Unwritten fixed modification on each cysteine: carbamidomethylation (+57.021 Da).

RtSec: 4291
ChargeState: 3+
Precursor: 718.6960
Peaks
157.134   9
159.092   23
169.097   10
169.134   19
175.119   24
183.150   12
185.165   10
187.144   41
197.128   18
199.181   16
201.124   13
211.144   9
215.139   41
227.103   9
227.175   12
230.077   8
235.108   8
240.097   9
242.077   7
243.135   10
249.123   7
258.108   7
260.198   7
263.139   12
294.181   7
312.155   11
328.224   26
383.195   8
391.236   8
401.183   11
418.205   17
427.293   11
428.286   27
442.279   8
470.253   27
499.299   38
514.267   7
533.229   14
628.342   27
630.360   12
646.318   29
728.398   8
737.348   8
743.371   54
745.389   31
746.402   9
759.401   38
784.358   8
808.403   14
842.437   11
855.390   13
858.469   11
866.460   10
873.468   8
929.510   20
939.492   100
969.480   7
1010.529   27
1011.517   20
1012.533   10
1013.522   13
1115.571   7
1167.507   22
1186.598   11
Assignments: [(175.119, "y1 +R"), (418.205, "y3 +NE"), (533.229, "y4 +D"), (646.318, "y5 +L"), (759.401, "y6 +I"), (929.510, "y8 +GI"), (1115.571, "y10 +DA"), (1186.598, "y11 +A"), (230.077, "b2 +ND"), (784.358, "b7"), (855.390, "b8 +A"), (401.183, "y3-NH3"), (1011.517, "y19-H2O²⁺"), (258.108, "internal-ADA")]
Candidates, best first:
1. NDPETLNAIADAGIILDNER (confidence 99%)
Modifications: none; Explained intensity: 21%; Neutral mass: 2153.066 Da; Order not shown by the fragments: N1-D2, P3-N7, D11-A12, G13-I14, N18-E19

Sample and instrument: Proteins were digested with trypsin. Precursor fragmentation: HCD.